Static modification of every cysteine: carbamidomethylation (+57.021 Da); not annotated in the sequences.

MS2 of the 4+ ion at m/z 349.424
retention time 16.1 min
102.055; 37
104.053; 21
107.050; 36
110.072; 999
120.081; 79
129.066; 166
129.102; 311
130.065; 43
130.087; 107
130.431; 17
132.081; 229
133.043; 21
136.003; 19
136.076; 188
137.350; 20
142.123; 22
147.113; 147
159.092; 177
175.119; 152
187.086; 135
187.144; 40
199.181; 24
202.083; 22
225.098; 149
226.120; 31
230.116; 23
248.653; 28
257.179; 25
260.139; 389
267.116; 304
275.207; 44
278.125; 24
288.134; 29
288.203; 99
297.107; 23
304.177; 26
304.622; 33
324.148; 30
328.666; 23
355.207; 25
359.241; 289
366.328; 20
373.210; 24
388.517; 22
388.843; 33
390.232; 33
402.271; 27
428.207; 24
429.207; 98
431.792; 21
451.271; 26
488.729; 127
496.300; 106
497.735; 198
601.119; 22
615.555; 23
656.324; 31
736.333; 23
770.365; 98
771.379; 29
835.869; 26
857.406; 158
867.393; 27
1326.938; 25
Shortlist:
  ITWHSNCHALR	99%
Mods: only the fixed ones | Chemical formula: C60H91N21O16S | Matched intensity: 54% | Measured neutral mass: 1393.667 Da
Peak annotations: 110.072 -> imm H; 133.043 -> imm C(cam); 159.092 -> imm W; 175.119 -> y1; 187.144 -> a2; 202.083 -> internal SN; 225.098 -> internal HS; 248.653 -> y4++; 260.139 -> internal TW-CO; 288.134 -> internal TW; 288.203 -> y2; 324.148 -> internal WH; 328.666 -> y5++; 359.241 -> y3; 429.207 -> y7++; 488.729 -> y8-H2O++; 496.300 -> y4; 497.735 -> y8++; 656.324 -> y5; 857.406 -> y7

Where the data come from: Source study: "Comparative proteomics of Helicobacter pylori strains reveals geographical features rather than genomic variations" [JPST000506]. Experimental condition: organism: Helicobacter pylori. Digestion was done with trypsin.